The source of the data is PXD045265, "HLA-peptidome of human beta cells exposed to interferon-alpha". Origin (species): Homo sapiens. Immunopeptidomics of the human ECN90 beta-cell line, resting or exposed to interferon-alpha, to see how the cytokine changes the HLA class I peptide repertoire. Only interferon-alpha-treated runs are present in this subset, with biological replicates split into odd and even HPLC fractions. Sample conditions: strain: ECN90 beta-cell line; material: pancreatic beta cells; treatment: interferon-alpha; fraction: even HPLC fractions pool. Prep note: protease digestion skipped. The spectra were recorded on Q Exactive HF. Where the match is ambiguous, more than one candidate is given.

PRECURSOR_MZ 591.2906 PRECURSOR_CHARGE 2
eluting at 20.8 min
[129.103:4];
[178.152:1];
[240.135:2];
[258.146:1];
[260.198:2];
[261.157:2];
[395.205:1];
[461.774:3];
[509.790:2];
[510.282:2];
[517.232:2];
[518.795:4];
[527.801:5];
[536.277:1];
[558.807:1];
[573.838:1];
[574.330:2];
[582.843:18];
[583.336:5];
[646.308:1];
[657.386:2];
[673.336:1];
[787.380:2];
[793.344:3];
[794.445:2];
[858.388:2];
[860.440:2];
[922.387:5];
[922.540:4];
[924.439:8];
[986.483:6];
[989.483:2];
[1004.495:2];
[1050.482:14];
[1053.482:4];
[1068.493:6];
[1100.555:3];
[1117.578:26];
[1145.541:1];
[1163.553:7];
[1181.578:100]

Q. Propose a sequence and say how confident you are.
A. KEHNHM[+15.9949]EKL (confidence 99%)

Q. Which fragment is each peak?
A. 260.198 is y2+ | 536.277 is y4+ | 673.336 is y5+ | 787.380 is y6+ | 924.439 is y7+ | 1053.482 is y8+ | 258.146 is b2+ | 395.205 is b3+ | 646.308 is b5+ | 793.344 is b6+ | 922.387 is b7+ | 1050.482 is b8+ | 860.440 is y7-CH4SO+ | 989.483 is y8-CH4SO+ | 240.135 is b2-H2O+ | 858.388 is b7-CH4SO+ | 986.483 is b8-CH4SO+ | 517.232 is b8-NH3++ | 1181.578 is p+

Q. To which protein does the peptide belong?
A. Acetoacetyl-CoA synthetase (AACS, Q86V21), residues 215 to 223.